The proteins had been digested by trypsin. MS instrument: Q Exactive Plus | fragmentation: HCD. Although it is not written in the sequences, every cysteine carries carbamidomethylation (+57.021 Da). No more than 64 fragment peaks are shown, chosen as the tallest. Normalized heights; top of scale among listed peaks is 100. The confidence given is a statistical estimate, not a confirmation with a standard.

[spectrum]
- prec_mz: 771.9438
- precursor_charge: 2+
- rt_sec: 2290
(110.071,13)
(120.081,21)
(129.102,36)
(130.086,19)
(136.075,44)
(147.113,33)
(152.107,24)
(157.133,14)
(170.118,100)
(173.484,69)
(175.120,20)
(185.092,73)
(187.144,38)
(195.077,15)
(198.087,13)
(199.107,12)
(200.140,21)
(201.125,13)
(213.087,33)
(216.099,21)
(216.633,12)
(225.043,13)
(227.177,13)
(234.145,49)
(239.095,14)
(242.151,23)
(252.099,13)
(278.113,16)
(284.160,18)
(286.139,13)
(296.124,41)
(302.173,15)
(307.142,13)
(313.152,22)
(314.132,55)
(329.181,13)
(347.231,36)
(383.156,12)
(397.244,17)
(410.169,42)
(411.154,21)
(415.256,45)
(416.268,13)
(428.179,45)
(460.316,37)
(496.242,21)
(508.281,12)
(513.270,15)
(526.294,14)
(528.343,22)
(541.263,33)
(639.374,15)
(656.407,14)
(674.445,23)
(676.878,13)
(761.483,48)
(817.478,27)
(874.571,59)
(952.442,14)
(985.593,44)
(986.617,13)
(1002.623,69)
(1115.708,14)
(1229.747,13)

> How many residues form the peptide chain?
Length: 13 residues.

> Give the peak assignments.
a(2) = 185.092; y(8) = 1002.623; y(7) = 874.571; b(3) = 314.132; y(2) = 234.145; y(6) = 761.483; b(4) = 428.179; internal LSK(+86.04) = 415.256; y(8)-NH3 = 985.593; b(4)-H2O = 410.169; b(3)-H2O = 296.124; y(4) = 460.316; y(1)-H2O = 129.102; y(3) = 347.231; b(2) = 213.087; b(5) = 541.263; y(1) = 147.113; y(5) = 674.445; internal IQ = 242.151; internal PTN = 313.152; internal LSK(+86.04)L = 528.343; internal TN = 216.099; b(4)-NH3 = 411.154; y(1)-NH3 = 130.086; internal SK(+86.04)-H2O = 284.160; internal LSK(+86.04)-H2O = 397.244; internal SK(+86.04) = 302.173; a(5) = 513.270; b(2)-H2O = 195.077; y(9) = 1115.708; a(3) = 286.139; internal LS = 201.125; y(10) = 1229.747; internal TNI = 329.181; internal TN-H2O = 198.087; internal LL = 227.177; internal PT = 199.107

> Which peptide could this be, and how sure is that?
1. DPTNIQLSK(+86.04)LLSK [high]

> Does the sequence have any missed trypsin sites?
Count: 0.

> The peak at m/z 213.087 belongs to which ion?
m/z 213.087: b(2), the first 2 residues (DP), charge 1+.